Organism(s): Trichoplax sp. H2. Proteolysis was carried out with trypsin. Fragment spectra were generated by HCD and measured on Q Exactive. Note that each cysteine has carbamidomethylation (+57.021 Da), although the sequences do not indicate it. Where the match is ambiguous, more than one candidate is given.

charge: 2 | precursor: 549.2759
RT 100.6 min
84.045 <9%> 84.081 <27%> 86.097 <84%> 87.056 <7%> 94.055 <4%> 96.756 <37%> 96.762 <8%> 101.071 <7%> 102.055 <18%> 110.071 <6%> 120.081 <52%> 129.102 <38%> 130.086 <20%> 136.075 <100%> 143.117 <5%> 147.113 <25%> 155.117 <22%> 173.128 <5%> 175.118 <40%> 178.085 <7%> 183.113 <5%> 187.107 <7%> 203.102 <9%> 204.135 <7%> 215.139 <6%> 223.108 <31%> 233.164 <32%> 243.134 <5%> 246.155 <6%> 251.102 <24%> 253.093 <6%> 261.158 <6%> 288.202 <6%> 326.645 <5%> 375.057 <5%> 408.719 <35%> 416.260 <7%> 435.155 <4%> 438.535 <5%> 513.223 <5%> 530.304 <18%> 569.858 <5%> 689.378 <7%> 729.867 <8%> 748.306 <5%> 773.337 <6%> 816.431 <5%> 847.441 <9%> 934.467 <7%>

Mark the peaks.
84.045 (immonium Q-NH3); 86.097 (immonium L/I); 101.071 (immonium Q); 136.075 (immonium Y); 175.118 (y(1)); 223.108 (a(2)); 251.102 (b(2)); 288.202 (y(2)); 416.260 (y(3)); 689.378 (y(5)); 847.441 (y(7)); 934.467 (y(8))

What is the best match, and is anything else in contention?
YSGTCIQIR
Probability correct: 98%
Lower-ranked matches: none in contention

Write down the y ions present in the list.
y1, y2, y3, y5, y7 and y8.

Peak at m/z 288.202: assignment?
That peak, m/z 288.202, is y(2): the last 2 residues (IR), charge 1+.

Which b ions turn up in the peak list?
b2.